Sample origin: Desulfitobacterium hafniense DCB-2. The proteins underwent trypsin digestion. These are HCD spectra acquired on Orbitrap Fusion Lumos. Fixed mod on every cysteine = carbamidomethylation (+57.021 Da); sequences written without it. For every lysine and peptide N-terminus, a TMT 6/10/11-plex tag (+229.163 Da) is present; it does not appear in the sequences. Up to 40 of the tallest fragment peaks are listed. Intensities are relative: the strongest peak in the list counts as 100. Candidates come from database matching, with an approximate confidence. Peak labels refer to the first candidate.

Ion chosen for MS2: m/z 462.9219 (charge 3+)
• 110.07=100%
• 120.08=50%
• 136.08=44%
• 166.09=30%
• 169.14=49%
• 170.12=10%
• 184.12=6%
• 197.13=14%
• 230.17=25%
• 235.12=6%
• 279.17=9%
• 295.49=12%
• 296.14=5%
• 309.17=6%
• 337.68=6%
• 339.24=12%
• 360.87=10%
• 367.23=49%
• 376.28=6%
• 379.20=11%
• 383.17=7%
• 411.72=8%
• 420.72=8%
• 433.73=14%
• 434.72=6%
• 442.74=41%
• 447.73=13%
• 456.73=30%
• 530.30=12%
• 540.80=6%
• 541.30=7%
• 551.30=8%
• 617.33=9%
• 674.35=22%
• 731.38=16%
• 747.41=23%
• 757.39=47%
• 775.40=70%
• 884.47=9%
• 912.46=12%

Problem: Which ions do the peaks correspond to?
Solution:
- 110.07: imm(H)
- 120.08: imm(F)
- 136.08: imm(Y)
- 166.09: y1
- 169.14: internal PV-28
- 184.12: b1(2+)
- 197.13: internal PV
- 230.17: whole tag
- 235.12: internal HP
- 279.17: y2
- 296.14: internal GTH
- 309.17: b3(2+)
- 337.68: b4(2+)
- 339.24: a1
- 367.23: b1
- 379.20: b5-18(2+)
- 383.17: internal SGTH
- 447.73: b6-18(2+)
- 456.73: b6(2+)
- 530.30: b2
- 617.33: b3
- 674.35: b4
- 747.41: a5
- 757.39: b5-18
- 775.40: b5
- 884.47: a6
- 912.46: b6

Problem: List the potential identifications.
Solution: {"HYSGTHPVLF": "99%"}

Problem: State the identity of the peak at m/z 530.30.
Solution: That's b2 at m/z 530.30, in other words the first 2 residues (HY), charge 1+.

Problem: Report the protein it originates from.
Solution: DNA polymerase III subunit alpha (Dhaf_2410, B8FTK4), residues 1138 to 1147.

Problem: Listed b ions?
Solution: b1, b2, b3, b4, b5 and b6.

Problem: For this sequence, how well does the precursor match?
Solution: A theoretical m/z of 462.9171 puts the error at +10.4 ppm.